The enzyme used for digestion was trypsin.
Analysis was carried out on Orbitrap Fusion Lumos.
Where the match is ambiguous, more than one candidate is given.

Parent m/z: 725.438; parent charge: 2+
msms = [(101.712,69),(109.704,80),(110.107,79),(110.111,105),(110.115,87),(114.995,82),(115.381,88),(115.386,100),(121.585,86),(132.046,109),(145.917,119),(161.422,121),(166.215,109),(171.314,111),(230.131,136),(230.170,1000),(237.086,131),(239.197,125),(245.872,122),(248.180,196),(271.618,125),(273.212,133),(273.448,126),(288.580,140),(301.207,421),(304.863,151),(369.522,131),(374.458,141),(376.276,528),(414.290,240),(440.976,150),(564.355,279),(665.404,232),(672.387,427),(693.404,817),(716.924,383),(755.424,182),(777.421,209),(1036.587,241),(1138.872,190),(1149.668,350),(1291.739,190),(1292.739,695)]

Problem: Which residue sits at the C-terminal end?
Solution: Lysine, written K.

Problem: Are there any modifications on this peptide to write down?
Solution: Yes. On the peptide: a TMT 6/10/11-plex tag on the N-terminus and a TMT 6/10/11-plex tag on K10.

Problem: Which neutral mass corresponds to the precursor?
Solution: 1448.861 Da, which is the difference m/z − 1.00728 multiplied by 2.

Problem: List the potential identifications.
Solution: [TMT6plex]-ALGSNLTSTK[TMT6plex] [99%]

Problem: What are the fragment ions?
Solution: whole tag (230.170) | y1+ (376.276) | b5+ (672.387) | b1+ (301.207) | precursor-NH3++ (716.924) | y9+ (1149.668) | y3+ (564.355) | y8+ (1036.587) | b2+ (414.290) | y4+ (665.404) | a1+ (273.212)

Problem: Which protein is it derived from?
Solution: Spectrin repeat containing nuclear envelope protein 2 (SYNE2, A0ABI7ZTI8), residues 3406 to 3415.